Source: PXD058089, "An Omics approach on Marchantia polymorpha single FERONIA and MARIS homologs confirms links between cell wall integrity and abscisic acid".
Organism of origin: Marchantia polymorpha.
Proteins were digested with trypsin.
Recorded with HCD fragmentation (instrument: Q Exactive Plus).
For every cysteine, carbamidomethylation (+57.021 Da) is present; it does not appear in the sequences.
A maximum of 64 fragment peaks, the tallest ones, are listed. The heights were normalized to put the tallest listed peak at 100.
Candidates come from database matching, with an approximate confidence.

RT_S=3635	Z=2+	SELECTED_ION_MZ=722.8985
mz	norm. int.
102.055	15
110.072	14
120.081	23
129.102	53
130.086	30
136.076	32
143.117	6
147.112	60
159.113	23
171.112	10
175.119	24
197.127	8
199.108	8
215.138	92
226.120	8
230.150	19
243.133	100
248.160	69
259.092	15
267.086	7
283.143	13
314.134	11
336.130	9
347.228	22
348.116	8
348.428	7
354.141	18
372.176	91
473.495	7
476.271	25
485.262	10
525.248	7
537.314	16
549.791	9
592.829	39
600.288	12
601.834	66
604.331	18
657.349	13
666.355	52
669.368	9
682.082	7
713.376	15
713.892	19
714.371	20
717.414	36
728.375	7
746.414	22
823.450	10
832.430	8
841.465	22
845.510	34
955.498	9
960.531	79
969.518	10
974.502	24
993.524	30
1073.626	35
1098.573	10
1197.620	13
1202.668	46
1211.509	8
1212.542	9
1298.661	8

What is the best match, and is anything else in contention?
* LEEIDKLQEVTK, very high, 99%

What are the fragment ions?
102.06: Imm-E; 129.10: y1-H2O; 130.09: y1-NH3; 147.11: y1; 215.14: a2; 230.15: y2-H2O; 243.13: b2; 248.16: y2; 259.09: EE internal; 347.23: y3; 372.18: b3; 476.27: y4; 485.26: b4; 537.31: y9 2+; 549.79: b9 2+; 592.83: y10-H2O 2+; 600.29: b5; 601.83: y10 2+; 604.33: y5; 657.35: y11-H2O 2+; 666.36: y11 2+; 713.89: prec-H2O 2+; 717.41: y6; 728.38: b6; 823.45: b7-H2O; 841.47: b7; 845.51: y7; 960.53: y8; 969.52: b8; 1073.63: y9; 1098.57: b9; 1197.62: b10; 1202.67: y10